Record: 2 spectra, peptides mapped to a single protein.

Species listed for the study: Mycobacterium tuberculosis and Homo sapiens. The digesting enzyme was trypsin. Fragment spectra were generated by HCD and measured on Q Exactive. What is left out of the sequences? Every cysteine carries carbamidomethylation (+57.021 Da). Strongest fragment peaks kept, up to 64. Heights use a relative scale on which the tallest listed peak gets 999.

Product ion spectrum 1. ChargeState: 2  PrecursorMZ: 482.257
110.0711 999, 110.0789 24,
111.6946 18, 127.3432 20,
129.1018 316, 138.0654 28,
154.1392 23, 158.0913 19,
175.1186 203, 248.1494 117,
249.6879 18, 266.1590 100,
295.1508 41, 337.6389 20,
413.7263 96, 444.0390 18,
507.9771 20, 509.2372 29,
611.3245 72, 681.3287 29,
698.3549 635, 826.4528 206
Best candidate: HKSEVAHR (almost certain)
Fragment matches:
mz,ion
110.0711,immonium H
698.3549,y(6)+
826.4528,y(7)+
175.1186,y(1)+
248.1494,b(2)-H2O+
266.1590,b(2)+
413.7263,y(7)++
611.3245,y(5)+
295.1508,y(2)-NH3+
681.3287,y(6)-NH3+
158.0913,y(1)-NH3+

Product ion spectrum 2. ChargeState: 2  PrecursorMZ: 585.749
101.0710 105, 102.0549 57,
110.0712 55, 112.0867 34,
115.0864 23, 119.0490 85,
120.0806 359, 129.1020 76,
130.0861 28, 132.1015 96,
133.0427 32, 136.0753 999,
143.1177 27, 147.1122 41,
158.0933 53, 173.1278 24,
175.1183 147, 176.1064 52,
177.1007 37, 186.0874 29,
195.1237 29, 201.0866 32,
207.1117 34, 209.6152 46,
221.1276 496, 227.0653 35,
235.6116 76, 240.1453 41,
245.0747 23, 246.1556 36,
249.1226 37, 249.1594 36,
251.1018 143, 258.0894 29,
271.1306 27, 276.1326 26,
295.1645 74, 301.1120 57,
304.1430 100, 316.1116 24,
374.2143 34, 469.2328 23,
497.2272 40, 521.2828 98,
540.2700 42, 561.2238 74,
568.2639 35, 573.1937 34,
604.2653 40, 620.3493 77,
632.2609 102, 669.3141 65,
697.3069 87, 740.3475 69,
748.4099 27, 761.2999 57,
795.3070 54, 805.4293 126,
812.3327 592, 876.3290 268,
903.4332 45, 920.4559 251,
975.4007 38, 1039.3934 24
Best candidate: RM(ox)PCAEDYL (almost certain)
Fragment matches:
mz,ion
136.0753,immonium Y
812.3327,b(7)-CH4SO+
876.3290,b(7)+
632.2609,b(5)+
304.1430,b(2)+
132.1015,y(1)+
697.3069,b(6)-CH4SO+
561.2238,b(4)+
295.1645,y(2)+
102.0549,immonium E
761.2999,b(6)+
240.1453,b(2)-CH4SO+
497.2272,b(4)-CH4SO+
604.2653,a(5)+
975.4007,b(8)-CH4SO+
568.2639,b(5)-CH4SO+
112.0867,immonium R-NH3
573.1937,internal PCAED
133.0427,immonium C(cam)
1039.3934,b(8)+
316.1116,internal AED

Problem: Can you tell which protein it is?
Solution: Albumin (ALB, P02768, Homo sapiens).

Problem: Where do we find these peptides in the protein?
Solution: HKSEVAHR (27-34), RMPCAEDYL (469-477).

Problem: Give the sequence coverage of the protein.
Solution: In residues: 17 of 609, or 3%.